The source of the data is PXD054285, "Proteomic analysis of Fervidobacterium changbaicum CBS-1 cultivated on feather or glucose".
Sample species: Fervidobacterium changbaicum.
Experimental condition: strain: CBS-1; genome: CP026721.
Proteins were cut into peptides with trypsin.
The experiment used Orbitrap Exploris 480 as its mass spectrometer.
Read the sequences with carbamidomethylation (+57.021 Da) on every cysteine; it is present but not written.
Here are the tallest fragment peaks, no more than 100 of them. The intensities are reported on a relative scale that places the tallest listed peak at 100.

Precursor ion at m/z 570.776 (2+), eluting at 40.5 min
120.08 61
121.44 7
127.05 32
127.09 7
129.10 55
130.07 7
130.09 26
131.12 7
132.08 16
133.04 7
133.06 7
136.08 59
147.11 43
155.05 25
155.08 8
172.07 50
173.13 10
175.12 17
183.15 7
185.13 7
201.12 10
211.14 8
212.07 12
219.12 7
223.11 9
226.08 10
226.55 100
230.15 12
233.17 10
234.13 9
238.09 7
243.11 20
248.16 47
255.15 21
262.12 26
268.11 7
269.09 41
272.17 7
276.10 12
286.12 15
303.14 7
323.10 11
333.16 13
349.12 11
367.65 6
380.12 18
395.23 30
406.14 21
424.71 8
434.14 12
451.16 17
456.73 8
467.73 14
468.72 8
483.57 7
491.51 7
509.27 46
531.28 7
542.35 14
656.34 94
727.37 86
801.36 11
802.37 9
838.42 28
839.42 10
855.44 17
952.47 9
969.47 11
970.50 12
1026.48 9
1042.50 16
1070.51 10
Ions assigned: y5 (656.34) | y6 (727.37) | imm F (120.08) | y1-H2O (129.10) | b2 (172.07) | y2 (248.16) | y4 (509.27) | y1 (147.11) | b3-NH3 (269.09) | y3 (395.23) | y7-NH3 (838.42) | y1-NH3 (130.09) | internal FN (262.12) | b2-NH3 (155.05) | internal NQ (243.11) | y7 (855.44) | b3 (286.12) | y2-H2O (230.15) | y8 (969.47) | internal FN-CO (234.13) | b3-H2O (268.11)
Plausible peptides:
#1 GNNQAFNFTK | 0.99
Intensity explained: 52%; Backbone bonds with an ion: 8 of 9; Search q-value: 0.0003; Source protein: ATP-dependent zinc metalloprotease FtsH (ftsH, A0ABX5QPS6); Precursor neutral mass: 1139.537 Da